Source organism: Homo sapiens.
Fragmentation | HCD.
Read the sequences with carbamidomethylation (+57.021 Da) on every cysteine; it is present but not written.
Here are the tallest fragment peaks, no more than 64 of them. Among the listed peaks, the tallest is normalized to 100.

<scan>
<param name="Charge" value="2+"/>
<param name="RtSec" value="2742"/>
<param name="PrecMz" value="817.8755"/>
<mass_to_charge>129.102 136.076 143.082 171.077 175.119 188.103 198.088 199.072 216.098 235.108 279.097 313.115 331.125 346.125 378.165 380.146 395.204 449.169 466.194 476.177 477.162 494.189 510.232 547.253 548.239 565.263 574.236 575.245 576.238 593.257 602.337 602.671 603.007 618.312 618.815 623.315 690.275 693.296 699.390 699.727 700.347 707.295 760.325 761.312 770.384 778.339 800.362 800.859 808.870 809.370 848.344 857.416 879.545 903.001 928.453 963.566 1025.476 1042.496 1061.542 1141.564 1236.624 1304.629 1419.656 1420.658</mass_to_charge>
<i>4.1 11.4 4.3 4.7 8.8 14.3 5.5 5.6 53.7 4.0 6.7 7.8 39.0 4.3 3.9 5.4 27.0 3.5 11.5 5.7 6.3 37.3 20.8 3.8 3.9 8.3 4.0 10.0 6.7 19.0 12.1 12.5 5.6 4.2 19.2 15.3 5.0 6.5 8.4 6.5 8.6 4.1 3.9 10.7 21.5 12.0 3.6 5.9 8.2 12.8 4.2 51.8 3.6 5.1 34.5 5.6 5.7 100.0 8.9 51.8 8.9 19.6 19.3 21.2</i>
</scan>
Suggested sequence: NTDYVNASFIDGYR
Match probability: 99%
Elemental formula: C72H103N19O25
Theoretical neutral mass: 1633.7372 Da
Precursor mass error: -0.5 ppm
Explained intensity: 81%
Bonds covered: 11 of 13
Protein: Receptor-type tyrosine-protein phosphatase alpha (PTPRA, P18433)
Position in protein: 585-598
Organism: Homo sapiens
Order not shown by the fragments: N1-T2, G12-Y13
Peaks accounted for: 175.12 (y1 +R) | 395.20 (y3 +GY) | 510.23 (y4 +D) | 623.32 (y5 +I) | 770.38 (y6 +F) | 857.42 (y7 +S) | 928.45 (y8 +A) | 1042.50 (y9 +N) | 1141.56 (y10 +V) | 1304.63 (y11 +Y) | 1419.66 (y12 +D) | 216.10 (b2 +NT) | 331.13 (b3 +D) | 494.19 (b4 +Y) | 593.26 (b5 +V) | 707.30 (b6 +N) | 778.34 (b7 +A) | 1025.48 (y9-NH3) | 198.09 (b2-H2O) | 199.07 (b2-NH3) | 313.12 (b3-H2O) | 476.18 (b4-H2O) | 477.16 (b4-NH3) | 575.25 (b5-H2O) | 690.28 (b6-NH3) | 760.33 (b7-H2O) | 761.31 (b7-NH3) | 848.34 (b8-NH3) | 188.10 (a2) | 466.19 (a4) | 565.26 (a5) | 808.87 (prec-H2O 2+) | 809.37 (prec-NH3 2+) | 235.11 (SF internal) | 279.10 (DY internal) | 378.17 (DYV internal) | 380.15 (TDY internal) | 136.08 (imm(Y)) | 1420.66 (y12 isotope)